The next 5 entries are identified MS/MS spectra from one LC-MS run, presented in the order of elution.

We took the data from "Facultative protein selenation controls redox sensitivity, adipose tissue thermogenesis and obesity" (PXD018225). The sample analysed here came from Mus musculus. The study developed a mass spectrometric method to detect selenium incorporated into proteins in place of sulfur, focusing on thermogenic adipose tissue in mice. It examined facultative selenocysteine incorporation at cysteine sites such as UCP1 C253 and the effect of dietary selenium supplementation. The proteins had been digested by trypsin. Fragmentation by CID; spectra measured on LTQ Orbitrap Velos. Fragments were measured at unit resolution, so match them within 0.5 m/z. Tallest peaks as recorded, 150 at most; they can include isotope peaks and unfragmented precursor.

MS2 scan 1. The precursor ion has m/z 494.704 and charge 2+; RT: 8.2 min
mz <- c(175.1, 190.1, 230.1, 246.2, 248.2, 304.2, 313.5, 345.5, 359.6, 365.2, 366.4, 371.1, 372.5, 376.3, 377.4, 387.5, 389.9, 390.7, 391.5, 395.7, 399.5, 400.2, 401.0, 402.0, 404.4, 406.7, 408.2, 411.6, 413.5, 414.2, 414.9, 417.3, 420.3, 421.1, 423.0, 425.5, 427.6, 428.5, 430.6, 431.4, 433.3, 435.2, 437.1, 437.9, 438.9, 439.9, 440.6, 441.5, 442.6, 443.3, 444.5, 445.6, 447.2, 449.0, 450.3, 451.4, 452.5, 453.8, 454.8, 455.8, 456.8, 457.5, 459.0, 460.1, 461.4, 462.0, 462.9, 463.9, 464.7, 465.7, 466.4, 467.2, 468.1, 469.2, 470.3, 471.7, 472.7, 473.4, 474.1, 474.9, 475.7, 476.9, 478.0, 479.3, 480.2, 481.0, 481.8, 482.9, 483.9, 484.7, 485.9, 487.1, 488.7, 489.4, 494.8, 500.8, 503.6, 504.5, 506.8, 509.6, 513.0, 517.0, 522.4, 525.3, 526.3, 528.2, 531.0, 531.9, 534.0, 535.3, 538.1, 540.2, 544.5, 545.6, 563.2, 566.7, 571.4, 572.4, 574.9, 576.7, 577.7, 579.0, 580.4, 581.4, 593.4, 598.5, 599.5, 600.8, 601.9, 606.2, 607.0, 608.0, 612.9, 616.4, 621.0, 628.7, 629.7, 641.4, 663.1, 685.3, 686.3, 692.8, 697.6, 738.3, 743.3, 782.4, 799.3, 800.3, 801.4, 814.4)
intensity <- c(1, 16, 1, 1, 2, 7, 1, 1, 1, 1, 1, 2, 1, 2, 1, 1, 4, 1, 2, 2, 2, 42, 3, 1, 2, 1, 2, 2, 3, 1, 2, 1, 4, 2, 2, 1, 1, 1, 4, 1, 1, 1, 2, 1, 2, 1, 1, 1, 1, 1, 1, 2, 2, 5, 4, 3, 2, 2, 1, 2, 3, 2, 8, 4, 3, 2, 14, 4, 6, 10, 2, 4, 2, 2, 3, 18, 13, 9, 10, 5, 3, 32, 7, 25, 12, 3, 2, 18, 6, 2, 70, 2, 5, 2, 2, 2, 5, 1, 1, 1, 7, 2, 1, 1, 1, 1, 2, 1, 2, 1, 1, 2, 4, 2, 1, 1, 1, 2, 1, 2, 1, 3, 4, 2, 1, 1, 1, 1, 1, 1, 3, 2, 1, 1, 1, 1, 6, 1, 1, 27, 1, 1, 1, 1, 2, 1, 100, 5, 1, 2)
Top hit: (ac)-M(ox)NPNC(nem)AR [0.90]
Intensity explained: 40% | Protein's organism: Mus musculus | Precursor neutral mass: 987.393 Da
Fragment assignments: 190.1 b(1), 304.2 b(2), 400.2 y(6)++, 474.1 y(3), 485.9 precursor-H2O++, 685.3 y(5), 686.3 y(5) M+1, 799.3 y(6), 800.3 y(6) M+1

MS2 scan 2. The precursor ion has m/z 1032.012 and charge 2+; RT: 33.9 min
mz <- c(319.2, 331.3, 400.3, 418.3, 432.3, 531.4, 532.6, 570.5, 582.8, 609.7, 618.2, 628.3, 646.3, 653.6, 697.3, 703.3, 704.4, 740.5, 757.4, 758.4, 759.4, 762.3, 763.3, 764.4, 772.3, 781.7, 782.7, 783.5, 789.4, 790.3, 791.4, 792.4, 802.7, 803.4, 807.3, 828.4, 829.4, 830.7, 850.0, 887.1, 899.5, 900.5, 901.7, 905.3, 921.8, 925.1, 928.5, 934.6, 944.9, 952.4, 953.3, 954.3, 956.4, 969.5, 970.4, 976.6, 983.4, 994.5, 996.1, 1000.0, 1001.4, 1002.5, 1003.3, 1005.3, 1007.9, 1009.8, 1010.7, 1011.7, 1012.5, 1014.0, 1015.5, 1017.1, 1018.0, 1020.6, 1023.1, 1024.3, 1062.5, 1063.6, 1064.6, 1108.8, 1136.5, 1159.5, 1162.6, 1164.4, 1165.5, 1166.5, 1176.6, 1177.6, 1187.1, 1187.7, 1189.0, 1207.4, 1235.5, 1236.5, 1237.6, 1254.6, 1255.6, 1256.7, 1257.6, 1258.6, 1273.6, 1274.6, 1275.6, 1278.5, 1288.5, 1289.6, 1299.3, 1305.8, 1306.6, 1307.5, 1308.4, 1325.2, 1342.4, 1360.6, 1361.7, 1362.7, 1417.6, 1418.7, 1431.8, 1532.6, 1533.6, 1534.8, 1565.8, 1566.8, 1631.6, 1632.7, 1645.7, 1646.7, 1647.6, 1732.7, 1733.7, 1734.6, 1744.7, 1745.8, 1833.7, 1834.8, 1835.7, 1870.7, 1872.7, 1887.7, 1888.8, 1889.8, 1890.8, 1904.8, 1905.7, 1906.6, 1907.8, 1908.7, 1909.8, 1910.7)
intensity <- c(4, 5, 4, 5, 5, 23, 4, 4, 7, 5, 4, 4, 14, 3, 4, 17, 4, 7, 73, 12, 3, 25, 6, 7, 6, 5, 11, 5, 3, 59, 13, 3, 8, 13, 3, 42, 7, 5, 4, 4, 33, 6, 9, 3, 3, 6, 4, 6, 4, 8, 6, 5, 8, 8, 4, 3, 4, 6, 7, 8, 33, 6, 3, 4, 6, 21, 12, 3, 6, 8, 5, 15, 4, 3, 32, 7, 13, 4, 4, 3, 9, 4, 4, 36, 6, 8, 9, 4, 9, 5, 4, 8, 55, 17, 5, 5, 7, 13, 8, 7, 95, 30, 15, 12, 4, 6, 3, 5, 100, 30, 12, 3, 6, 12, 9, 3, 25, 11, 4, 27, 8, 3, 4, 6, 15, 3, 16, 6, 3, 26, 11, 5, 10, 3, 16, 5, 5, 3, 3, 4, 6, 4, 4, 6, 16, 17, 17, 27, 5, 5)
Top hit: (tmt)-TSC(nem)GSPNYAAPEVISGR [0.99]
Intensity explained: 63% | Precursor neutral mass: 2062.009 Da
Fragment assignments: 319.2 y(3), 331.3 b(1), 418.3 b(2), 432.3 y(4), 531.4 y(5) or y(10)++, 618.2 a(3), 646.3 b(3), 703.3 b(4), 704.4 b(4) M+1, 757.4 y(7), 758.4 y(7) M+1, 762.3 a(5), 772.3 b(5)-H2O, 790.3 b(5), 791.4 b(5) M+1, 828.4 y(8), 829.4 y(8) M+1, 899.5 y(9), 900.5 y(9) M+1, 983.4 b(7)-H2O, 1001.4 b(7), 1002.5 b(7) M+1, 1023.1 precursor-H2O++, 1062.5 y(10), 1063.6 y(10) M+1, 1136.5 a(8), 1159.5 y(11)-NH3, 1164.4 b(8), 1165.5 b(8) M+1, 1176.6 y(11), 1177.6 y(11) M+1, 1235.5 b(9), 1236.5 b(9) M+1, 1255.6 y(12)-H2O, 1273.6 y(12), 1274.6 y(12) M+1, 1288.5 b(10)-H2O, 1289.6 b(10)-NH3, 1306.6 b(10), 1307.5 b(10) M+1, 1360.6 y(13), 1361.7 y(13) M+1, 1417.6 y(14), 1418.7 y(14) M+1, 1532.6 b(12), 1533.6 b(12) M+1, 1631.6 b(13), 1632.7 b(13) M+1, 1645.7 y(15), 1646.7 y(15) M+1, 1732.7 y(16), 1733.7 y(16) M+1, 1744.7 b(14), 1745.8 b(14) M+1, 1888.8 b(16), 1889.8 b(16) M+1

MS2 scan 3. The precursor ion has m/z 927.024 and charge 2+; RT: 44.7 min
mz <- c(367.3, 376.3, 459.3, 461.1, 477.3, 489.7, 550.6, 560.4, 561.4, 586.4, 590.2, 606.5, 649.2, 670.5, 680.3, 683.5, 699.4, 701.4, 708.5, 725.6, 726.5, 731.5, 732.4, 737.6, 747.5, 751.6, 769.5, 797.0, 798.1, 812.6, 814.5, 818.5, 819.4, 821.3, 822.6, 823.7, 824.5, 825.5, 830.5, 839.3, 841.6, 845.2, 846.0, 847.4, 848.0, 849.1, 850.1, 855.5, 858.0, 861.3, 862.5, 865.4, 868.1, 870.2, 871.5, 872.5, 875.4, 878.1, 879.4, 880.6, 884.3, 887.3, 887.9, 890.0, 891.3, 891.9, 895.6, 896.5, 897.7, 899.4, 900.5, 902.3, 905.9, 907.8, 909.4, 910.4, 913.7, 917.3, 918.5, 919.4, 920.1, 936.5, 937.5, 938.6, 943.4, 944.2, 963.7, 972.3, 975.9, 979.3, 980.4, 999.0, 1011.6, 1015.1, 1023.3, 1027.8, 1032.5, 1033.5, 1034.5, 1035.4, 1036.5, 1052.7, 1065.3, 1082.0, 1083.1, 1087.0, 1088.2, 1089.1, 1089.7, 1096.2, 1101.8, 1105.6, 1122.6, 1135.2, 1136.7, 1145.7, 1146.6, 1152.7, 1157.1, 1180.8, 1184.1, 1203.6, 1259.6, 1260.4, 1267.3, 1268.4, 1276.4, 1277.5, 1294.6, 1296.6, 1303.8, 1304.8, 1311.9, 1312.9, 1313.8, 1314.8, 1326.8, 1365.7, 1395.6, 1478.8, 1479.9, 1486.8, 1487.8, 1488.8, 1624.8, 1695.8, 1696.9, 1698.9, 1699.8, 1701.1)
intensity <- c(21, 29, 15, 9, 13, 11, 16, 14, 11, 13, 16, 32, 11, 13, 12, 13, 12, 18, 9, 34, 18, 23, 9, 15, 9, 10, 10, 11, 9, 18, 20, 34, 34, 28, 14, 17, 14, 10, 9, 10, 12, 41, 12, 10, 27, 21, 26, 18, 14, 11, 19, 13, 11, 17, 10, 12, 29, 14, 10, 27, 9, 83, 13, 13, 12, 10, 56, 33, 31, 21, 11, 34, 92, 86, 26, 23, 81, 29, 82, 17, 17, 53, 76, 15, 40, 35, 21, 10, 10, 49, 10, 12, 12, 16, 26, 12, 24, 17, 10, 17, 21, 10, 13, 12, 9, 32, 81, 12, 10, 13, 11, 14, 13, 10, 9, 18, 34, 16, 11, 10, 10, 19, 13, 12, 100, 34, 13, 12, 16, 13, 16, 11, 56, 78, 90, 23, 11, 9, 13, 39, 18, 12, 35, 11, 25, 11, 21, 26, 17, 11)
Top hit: (tmt)-HC(nem)ILDVSGNAIK(tmt) [0.90]
Intensity explained: 10% | Precursor neutral mass: 1852.033 Da
Fragment assignments: 367.3 b(1), 376.3 y(1), 560.4 y(3), 680.3 a(3), 708.5 b(3), 731.5 y(5), 732.4 y(5) M+1, 818.5 y(6), 821.3 b(4), 936.5 b(5), 1032.5 y(8), 1033.5 y(8) M+1, 1035.4 b(6), 1122.6 b(7), 1145.7 y(9), 1486.8 y(11)

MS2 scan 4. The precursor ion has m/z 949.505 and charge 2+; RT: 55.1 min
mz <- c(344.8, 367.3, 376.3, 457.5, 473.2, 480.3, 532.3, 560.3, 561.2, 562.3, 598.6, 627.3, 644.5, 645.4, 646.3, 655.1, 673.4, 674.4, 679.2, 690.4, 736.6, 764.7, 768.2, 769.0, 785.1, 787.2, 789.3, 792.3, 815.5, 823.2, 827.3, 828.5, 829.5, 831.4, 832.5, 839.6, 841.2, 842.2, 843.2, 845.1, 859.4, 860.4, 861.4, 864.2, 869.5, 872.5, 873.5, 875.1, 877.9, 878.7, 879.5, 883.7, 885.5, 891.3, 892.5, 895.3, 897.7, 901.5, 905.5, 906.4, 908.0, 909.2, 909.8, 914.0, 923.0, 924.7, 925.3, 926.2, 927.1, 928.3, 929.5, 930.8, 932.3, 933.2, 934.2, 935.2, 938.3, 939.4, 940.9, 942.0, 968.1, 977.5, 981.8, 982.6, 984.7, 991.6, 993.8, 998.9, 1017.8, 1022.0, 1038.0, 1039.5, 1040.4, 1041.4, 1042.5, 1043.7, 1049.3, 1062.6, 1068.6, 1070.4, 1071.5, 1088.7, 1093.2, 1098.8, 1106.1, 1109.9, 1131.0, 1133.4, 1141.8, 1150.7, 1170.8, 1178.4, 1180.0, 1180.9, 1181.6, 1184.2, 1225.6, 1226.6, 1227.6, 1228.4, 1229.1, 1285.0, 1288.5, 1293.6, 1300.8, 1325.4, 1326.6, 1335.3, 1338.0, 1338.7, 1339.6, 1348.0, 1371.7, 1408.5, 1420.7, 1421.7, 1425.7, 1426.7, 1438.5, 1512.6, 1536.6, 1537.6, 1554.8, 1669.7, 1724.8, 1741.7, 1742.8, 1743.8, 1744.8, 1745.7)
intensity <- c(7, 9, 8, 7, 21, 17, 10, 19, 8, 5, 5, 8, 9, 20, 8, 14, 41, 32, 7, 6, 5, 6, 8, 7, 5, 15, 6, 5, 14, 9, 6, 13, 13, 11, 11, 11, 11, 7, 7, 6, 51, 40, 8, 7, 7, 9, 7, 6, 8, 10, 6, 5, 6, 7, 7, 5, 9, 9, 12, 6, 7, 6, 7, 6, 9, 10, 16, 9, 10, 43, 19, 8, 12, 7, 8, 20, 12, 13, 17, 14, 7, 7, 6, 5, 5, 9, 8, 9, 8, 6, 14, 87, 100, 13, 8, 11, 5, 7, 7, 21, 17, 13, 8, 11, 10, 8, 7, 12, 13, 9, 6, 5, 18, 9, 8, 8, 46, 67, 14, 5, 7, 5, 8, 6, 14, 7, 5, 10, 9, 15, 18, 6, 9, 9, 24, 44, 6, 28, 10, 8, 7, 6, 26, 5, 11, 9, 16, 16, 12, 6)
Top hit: (tmt)-DQSIWPNPSAGELVR [0.90]
Intensity explained: 25% | Protein's organism: Mus musculus | Precursor neutral mass: 1896.995 Da
Fragment assignments: 473.2 b(2), 532.3 a(3), 560.3 b(3), 561.2 b(3) M+1, 627.3 y(6)-NH3, 644.5 y(6), 645.4 a(4), 673.4 b(4), 828.5 y(8), 831.4 a(5), 859.4 b(5), 939.4 b(6)-NH3, 1039.5 y(10), 1070.4 b(7), 1071.5 b(7) M+1, 1225.6 y(11), 1226.6 a(9), 1338.7 y(12), 1425.7 y(13)

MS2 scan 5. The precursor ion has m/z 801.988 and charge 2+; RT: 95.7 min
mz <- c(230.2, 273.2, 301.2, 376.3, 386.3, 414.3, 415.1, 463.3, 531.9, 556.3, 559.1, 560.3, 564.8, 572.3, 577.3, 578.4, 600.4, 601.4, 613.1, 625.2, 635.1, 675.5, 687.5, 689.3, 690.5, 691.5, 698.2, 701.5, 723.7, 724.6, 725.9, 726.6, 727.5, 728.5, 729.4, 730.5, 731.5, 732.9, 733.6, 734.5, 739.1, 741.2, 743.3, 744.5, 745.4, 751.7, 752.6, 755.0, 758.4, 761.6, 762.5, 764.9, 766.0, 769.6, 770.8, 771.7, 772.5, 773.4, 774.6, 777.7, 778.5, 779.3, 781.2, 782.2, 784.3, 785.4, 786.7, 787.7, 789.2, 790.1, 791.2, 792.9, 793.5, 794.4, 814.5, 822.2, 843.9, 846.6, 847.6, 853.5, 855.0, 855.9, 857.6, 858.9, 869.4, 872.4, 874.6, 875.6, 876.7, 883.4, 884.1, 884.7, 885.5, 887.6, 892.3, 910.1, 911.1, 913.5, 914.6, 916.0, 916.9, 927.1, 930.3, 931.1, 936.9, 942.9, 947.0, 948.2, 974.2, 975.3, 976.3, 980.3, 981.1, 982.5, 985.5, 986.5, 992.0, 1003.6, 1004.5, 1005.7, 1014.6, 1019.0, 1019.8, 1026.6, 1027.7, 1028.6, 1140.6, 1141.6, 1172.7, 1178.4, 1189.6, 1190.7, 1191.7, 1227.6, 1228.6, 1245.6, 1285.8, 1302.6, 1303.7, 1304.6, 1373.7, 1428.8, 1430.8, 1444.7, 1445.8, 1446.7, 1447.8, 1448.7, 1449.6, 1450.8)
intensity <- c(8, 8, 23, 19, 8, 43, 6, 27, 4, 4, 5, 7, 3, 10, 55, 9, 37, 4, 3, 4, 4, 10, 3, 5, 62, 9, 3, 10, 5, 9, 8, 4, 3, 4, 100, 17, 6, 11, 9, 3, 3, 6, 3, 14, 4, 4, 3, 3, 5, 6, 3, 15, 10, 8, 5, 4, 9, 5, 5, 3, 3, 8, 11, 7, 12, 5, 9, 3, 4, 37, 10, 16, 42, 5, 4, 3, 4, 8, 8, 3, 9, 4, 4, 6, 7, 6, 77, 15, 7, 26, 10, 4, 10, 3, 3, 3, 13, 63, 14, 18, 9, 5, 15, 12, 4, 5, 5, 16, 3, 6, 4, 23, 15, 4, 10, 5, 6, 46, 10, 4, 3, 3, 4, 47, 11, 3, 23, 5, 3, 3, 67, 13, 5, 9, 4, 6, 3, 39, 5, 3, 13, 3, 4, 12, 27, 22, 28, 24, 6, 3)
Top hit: (tmt)-ALWEALLNSK(tmt) [0.99]
Intensity explained: 52% | Protein's organism: Mus musculus | Precursor neutral mass: 1601.961 Da
Fragment assignments: 273.2 a(1), 301.2 b(1), 376.3 y(1), 386.3 a(2), 414.3 b(2), 415.1 b(2) M+1, 463.3 y(2), 560.3 y(3)-NH3, 572.3 a(3), 577.3 y(3), 578.4 y(3) M+1, 600.4 b(3), 601.4 b(3) M+1, 690.5 y(4), 691.5 y(4) M+1, 701.5 a(4), 729.4 b(4), 730.5 b(4) M+1, 792.9 precursor-H2O++, 857.6 y(6)-NH3, 874.6 y(6), 875.6 y(6) M+1, 885.5 a(6), 913.5 b(6), 914.6 b(6) M+1, 1003.6 y(7), 1004.5 y(7) M+1, 1026.6 b(7), 1027.7 b(7) M+1, 1140.6 b(8), 1141.6 b(8) M+1, 1172.7 y(8)-NH3, 1189.6 y(8), 1190.7 y(8) M+1, 1227.6 b(9), 1228.6 b(9) M+1, 1302.6 y(9), 1303.7 y(9) M+1